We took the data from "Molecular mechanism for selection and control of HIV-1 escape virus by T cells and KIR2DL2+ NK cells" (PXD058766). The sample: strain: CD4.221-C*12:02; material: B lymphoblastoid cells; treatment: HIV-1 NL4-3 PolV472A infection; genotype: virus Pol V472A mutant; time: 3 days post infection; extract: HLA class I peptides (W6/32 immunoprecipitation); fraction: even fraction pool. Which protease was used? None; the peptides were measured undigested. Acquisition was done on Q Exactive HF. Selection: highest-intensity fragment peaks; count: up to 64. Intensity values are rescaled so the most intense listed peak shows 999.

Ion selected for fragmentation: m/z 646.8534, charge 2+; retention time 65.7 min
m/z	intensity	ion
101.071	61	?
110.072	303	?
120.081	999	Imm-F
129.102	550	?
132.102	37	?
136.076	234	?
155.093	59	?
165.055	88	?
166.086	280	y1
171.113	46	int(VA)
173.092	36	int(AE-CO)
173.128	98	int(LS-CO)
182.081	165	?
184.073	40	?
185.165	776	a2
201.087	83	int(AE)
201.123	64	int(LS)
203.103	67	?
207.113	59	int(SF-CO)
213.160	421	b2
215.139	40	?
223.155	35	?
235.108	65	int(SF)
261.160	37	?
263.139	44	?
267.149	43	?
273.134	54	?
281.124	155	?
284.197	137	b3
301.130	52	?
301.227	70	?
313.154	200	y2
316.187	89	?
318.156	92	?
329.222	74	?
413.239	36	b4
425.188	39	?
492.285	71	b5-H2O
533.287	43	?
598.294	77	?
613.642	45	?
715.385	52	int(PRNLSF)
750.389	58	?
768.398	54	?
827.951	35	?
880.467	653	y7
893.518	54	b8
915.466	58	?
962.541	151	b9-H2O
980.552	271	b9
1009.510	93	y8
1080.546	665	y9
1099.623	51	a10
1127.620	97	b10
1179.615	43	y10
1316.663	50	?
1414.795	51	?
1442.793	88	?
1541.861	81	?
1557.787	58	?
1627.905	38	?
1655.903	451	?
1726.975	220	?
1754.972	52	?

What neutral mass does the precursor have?
1291.692 Da, obtained as 2 × (m/z − 1.00728).

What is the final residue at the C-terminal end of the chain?
Phenylalanine (F).

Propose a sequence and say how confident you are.
LVAEPRNLSFF, 99%

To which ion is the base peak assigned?
Assignment for m/z 120.081: Imm-F, i.e. the immonium ion of phenylalanine.